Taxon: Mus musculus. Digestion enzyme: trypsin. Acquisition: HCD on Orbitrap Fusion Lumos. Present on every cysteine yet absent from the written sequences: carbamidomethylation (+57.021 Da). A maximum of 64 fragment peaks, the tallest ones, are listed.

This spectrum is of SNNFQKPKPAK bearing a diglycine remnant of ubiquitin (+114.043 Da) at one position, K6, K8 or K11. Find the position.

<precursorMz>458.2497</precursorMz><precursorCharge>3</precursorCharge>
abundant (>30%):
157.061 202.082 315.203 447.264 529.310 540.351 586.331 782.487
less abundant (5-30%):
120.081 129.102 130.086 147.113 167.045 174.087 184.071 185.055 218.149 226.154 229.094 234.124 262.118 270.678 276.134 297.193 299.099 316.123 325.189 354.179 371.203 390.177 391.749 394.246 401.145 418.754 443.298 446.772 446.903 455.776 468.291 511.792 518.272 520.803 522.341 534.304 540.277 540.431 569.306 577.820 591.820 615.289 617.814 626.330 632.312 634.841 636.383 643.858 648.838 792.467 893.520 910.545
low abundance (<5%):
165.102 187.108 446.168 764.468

Modification at K6 explains y5^2 at 270.678, y4 at 443.298 and y5 at 540.351; modification at K8 does not. The assignment to K6 agrees with y1 at 147.113, y3 at 315.203 and y5 at 540.351, while the assignment to K11 does not. site: K6 | peptide: SNNFQK[GG]PKPAK.

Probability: 99%
Matched peaks:
mz,ion
120.081,Imm-F
129.102,y1-18
130.086,y1-17
147.113,y1
174.087,a2
184.071,b2-18
185.055,b2-17
202.082,b2
218.149,y2
226.154,int. PK
229.094,int. NN
234.124,int. NF-28
262.118,int. NF
270.678,y5^2
276.134,int. FQ
297.193,y3-18
299.099,b3-17
315.203,y3
316.123,b3
371.203,int. QK[GG]
390.177,int. NFQ
391.749,y6^2
394.246,int. PKPA
443.298,y4
446.168,b4-17
447.264,y7-17^2
455.776,y7^2
468.291,int. K[GG]PK
518.272,int. FQK[GG]
520.803,y8-17^2
529.310,y8^2
540.351,y5
577.820,y9-17^2
586.331,y9^2
632.312,int. NFQK[GG]
634.841,y10-17^2
782.487,y6
893.520,y7-17
910.545,y7